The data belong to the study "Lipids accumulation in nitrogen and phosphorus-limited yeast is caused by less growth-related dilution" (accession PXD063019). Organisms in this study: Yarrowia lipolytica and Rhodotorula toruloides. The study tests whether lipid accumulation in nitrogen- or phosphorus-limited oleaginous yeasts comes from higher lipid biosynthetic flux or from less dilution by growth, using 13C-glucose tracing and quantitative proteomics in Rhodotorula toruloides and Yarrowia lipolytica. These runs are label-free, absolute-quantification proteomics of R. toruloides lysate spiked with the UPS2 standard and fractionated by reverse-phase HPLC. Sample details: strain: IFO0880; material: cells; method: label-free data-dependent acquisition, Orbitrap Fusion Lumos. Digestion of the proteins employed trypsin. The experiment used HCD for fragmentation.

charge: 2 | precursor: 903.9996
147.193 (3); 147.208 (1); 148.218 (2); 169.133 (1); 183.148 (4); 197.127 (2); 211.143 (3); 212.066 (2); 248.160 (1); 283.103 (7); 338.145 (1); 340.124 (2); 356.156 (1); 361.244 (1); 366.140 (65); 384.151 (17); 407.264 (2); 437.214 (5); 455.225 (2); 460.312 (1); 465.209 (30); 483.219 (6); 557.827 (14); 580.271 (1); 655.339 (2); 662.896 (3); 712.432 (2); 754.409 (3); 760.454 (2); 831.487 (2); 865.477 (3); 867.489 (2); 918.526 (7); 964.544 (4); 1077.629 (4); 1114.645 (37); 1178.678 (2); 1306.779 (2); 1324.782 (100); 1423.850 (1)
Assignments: {"y2": 248.160, "y3": 361.244, "y4": 460.312, "y7": 760.454, "y8": 831.487, "y9": 918.526, "y11": 1114.645, "y11^2": 557.827, "y13": 1324.782, "y13^2": 662.896, "y14": 1423.850, "y14^2": 712.432, "b3": 212.066, "b4": 283.103, "b5": 384.151, "b6": 483.219, "b7": 580.271, "y13-H2O": 1306.779, "b5-H2O": 366.140, "b6-H2O": 465.209, "a5": 356.156, "a6": 455.225, "VP-CO internal": 169.133, "PI-CO internal": 183.148, "VP internal": 197.127, "PI internal": 211.143, "VPIP internal": 407.264}
What it could be:
1) GN(-nh3)GATVPIPVSASNVVITK [moderate]